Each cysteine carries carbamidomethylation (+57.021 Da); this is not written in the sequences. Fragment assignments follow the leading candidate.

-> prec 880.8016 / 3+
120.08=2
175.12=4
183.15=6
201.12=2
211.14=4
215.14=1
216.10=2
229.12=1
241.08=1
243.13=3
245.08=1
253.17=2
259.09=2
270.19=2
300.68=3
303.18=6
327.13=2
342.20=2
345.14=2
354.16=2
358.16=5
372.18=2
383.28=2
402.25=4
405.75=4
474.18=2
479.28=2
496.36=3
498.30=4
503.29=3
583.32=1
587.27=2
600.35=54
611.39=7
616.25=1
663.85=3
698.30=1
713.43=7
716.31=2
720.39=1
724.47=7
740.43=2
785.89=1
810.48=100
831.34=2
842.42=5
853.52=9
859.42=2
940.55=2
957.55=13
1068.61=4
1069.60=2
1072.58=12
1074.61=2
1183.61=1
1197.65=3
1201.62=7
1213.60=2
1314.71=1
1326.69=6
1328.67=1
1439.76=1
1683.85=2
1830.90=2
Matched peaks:
* 120.08 = F immonium
* 175.12 = y1
* 183.15 = PL-CO internal
* 201.12 = TV internal
* 211.14 = PL internal
* 215.14 = IE-CO internal
* 216.10 = SQ internal
* 229.12 = LD internal
* 241.08 = EE-H2O internal
* 243.13 = IE internal
* 245.08 = ED internal
* 253.17 = b2-NH3
* 259.09 = EE internal
* 270.19 = b2
* 300.68 = y5 2+
* 303.18 = y2
* 327.13 = ESQ-H2O internal
* 342.20 = LLD internal
* 345.14 = ESQ internal
* 354.16 = EEL-H2O internal
* 358.16 = DIE internal
* 372.18 = EEL internal
* 383.28 = b3
* 402.25 = y3
* 405.75 = y7 2+
* 474.18 = ESQE internal
* 479.28 = y8 2+
* 496.36 = b4
* 498.30 = RLLD internal
* 503.29 = y4
* 583.32 = y5-NH3
* 600.35 = y5
* 611.39 = b5
* 663.85 = b11 2+
* 713.43 = y6
* 720.39 = b12 2+
* 724.47 = b6
* 810.48 = y7
* 842.42 = b14 2+
* 853.52 = b7
* 940.55 = b8
* 957.55 = y8
* 1068.61 = b9
* 1072.58 = y9
* 1183.61 = y10-H2O
* 1197.65 = b10
* 1201.62 = y10
* 1314.71 = y11
* 1326.69 = b11
* 1683.85 = b14
Peptide call: LRLLDIESQEELEDFPLPTVQR
ID confidence: almost certain, 99%
PTMs: none
Error: +0.9 ppm
Share of listed intensity explained: 93%
Backbone bonds with an ion: 20 of 21
Observed mass: 2639.383 Da
Order not fixed by the main ion series: L1-R2

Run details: The origin of the sample is Homo sapiens. Ion dissociation was performed by HCD.